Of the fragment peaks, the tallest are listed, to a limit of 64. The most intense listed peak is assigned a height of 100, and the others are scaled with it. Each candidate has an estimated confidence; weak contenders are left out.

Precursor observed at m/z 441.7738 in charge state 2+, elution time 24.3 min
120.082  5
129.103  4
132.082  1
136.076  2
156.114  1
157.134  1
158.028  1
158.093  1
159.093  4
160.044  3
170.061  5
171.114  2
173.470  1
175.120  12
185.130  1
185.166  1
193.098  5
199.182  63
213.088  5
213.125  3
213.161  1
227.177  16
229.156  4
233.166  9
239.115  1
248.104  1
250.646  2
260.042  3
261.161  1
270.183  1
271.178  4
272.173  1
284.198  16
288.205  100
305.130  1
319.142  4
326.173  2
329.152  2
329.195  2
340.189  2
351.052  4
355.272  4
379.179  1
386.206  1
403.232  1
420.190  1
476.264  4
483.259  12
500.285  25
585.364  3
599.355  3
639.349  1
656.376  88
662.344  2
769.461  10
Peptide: LIGVPDIR, probability 0.99
Formula: C40H71N11O11
Calculated monoisotopic mass: 881.5335 Da
Mass error: -0.5 ppm
Share of listed intensity explained: 80%
Bond coverage: 7 of 7
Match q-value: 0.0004
Measured neutral mass: 881.533 Da
Peak annotations:
120.082  5 = ?
129.103  4 = ?
132.082  1 = ?
136.076  2 = ?
156.114  1 = ?
157.134  1 = ?
158.028  1 = ?
158.093  1 = y1-NH3
159.093  4 = ?
160.044  3 = ?
170.061  5 = ?
171.114  2 = internal IG
173.470  1 = ?
175.120  12 = y1
185.130  1 = ?
185.166  1 = ?
193.098  5 = ?
199.182  63 = a2
213.088  5 = internal PD
213.125  3 = ?
213.161  1 = ?
227.177  16 = b2
229.156  4 = ?
233.166  9 = ?
239.115  1 = ?
248.104  1 = ?
250.646  2 = y4++
260.042  3 = ?
261.161  1 = ?
270.183  1 = internal IGV
271.178  4 = y2-NH3
272.173  1 = ?
284.198  16 = b3
288.205  100 = y2
305.130  1 = ?
319.142  4 = ?
326.173  2 = internal PDI
329.152  2 = ?
329.195  2 = ?
340.189  2 = ?
351.052  4 = ?
355.272  4 = ?
379.179  1 = ?
386.206  1 = y3-NH3
403.232  1 = y3
420.190  1 = ?
476.264  4 = ?
483.259  12 = y4-NH3
500.285  25 = y4
585.364  3 = ?
599.355  3 = y5
639.349  1 = y6-NH3
656.376  88 = y6
662.344  2 = ?
769.461  10 = y7

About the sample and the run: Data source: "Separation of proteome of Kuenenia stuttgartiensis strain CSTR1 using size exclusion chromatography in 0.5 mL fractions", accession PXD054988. The sample under study is from Candidatus Kuenenia stuttgartensis. The sample: run type: fraction series; strain: CSTR1; material: cell extract; extract: size exclusion fraction F4 (0.5 mL); fraction: F4. Cleavage enzyme: trypsin. Data were collected with HCD fragmentation on Orbitrap Fusion.